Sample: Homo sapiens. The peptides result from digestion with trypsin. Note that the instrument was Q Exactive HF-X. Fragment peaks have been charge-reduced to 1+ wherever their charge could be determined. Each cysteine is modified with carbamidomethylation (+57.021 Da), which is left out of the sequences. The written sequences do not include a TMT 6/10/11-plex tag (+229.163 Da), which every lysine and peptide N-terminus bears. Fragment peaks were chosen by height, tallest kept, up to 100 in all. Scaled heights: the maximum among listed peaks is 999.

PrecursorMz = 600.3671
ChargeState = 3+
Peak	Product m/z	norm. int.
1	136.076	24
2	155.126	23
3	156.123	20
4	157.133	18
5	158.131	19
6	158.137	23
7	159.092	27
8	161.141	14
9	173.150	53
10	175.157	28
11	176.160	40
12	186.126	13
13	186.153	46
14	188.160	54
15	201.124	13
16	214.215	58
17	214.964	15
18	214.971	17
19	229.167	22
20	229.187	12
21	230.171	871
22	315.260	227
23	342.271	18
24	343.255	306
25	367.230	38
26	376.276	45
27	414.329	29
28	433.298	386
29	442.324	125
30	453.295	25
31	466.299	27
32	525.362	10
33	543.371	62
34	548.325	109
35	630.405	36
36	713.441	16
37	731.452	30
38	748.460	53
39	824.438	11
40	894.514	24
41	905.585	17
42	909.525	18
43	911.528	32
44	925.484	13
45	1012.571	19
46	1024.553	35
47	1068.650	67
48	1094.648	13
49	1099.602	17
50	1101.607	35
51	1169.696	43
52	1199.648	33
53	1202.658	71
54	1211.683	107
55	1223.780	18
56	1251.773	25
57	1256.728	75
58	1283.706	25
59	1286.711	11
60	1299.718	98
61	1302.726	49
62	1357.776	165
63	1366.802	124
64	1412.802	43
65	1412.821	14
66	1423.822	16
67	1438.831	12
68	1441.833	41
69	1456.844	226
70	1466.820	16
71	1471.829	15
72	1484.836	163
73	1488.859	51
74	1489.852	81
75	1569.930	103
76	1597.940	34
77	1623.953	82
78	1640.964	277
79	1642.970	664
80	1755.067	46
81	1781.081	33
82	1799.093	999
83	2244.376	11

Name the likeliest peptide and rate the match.
IVTSTYKDGK
Match confidence: 99%

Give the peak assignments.
| m/z | ion |
|---|---|
| 376.276 | y1 |
| 433.298 | y2 |
| 548.325 | y3 |
| 905.585 | y4 |
| 453.295 | y4^2 |
| 1068.650 | y5 |
| 1169.696 | y6 |
| 1256.728 | y7 |
| 1357.776 | y8 |
| 1456.844 | y9 |
| 343.255 | b1 |
| 442.324 | b2 |
| 543.371 | b3 |
| 630.405 | b4 |
| 731.452 | b5 |
| 894.514 | b6 |
| 1251.773 | b7 |
| 1366.802 | b8 |
| 1423.822 | b9 |
| 1438.831 | y9-18 |
| 525.362 | b3-18 |
| 713.441 | b5-18 |
| 315.260 | a1 |
| 414.329 | a2 |
| 1223.780 | a7 |
| 1799.093 | precursor |
| 136.076 | Imm-Y |
| 230.171 | cleaved tag |

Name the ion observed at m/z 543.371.
The signal at m/z 543.371 is annotated b3: the first 3 residues (IVT), charge 1+.